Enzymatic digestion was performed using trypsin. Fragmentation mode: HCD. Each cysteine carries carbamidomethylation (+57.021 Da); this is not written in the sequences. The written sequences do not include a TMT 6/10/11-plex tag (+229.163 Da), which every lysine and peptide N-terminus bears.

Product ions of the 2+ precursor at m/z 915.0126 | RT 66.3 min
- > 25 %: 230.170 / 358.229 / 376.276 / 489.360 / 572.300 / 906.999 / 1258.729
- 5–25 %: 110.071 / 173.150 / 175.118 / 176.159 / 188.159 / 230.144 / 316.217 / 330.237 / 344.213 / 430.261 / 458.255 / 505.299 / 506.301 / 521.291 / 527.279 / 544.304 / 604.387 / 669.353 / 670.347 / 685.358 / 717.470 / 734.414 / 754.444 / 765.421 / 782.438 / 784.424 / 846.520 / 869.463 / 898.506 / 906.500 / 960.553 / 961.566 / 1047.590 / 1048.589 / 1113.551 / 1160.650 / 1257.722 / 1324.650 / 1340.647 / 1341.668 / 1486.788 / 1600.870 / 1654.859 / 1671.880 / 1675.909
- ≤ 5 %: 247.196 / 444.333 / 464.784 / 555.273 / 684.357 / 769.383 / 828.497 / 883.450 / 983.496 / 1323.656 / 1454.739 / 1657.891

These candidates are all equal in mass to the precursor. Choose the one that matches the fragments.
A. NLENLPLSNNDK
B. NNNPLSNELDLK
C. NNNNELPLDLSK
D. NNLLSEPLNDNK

Answer: B, NNNPLSNELDLK. Matching b and y ions: 2 for A, 16 for B, 5 for C and 3 for D.

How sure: 99%
Peak identities: 230.170: intact tag; 489.360: y2; 572.300: b3; 376.276: y1; 458.255: b2; 544.304: a3; 344.213: b1; 782.438: b5; 1257.722: y9; 734.414: y11-H2O++; 604.387: y3; 1340.647: b10; 717.470: y4; 906.500: precursor-NH3++; 1047.590: y7; 846.520: y5; 869.463: b6; 430.261: a2; 960.553: y6; 669.353: b4; 1324.650: b10-NH3 iso1; 754.444: a5; 316.217: a1; 765.421: b5-NH3; 1323.656: b10-NH3; 555.273: b3-NH3; 983.496: b7; 828.497: y5-H2O